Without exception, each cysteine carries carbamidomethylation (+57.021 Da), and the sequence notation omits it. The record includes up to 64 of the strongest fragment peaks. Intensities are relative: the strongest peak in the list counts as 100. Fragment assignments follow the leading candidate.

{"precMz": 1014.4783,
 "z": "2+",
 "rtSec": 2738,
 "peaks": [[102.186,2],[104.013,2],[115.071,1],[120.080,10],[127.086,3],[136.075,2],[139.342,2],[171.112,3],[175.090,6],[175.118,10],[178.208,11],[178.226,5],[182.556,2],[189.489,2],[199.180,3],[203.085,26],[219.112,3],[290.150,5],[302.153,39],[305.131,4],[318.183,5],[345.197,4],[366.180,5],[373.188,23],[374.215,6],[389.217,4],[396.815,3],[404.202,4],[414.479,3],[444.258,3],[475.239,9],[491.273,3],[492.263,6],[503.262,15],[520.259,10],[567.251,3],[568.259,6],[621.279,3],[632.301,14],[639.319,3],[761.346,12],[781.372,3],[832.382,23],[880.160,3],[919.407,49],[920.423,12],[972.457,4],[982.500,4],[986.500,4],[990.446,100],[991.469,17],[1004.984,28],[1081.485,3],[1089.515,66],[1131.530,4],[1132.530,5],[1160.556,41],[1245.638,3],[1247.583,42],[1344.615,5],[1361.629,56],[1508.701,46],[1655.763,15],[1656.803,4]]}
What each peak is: y1 +R (175.118) | y3 +QA (374.215) | y4 +E (503.262) | y5 +E (632.301) | y6 +E (761.346) | y7 +A (832.382) | y8 +S (919.407) | y9 +A (990.446) | y10 +V (1089.515) | y11 +A (1160.556) | y12 +S (1247.583) | y13 +N (1361.629) | y14 +F (1508.701) | y15 +F (1655.763) | b2 +AM (203.085) | b3 +V (302.153) | b4 +A (373.188) | b5 +F (520.259) | b7 +FN (781.372) | y13-17 (1344.615) | a2 (175.090) | a4 (345.197) | a5 (492.263) | internal VA (171.112) | internal AF (219.112) | internal VAF (318.183) | internal AFF (366.180) | immonium F (120.080) | y8 isotope (920.423)
Sequence: AMVAFFNSAVASAEEEQAR
Match confidence: confident
Mods: none | Formula: C87H134N24O30S | Calculated mass: 2026.9418 Da | Error: +0.1 ppm | Intensity explained: 80% | Bond coverage: 16 of 18

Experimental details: Recorded for this sample: run type: standard; material: synthetic tryptic peptide pool. These are HCD spectra acquired on Orbitrap Fusion ETD. Source: synthetic peptides.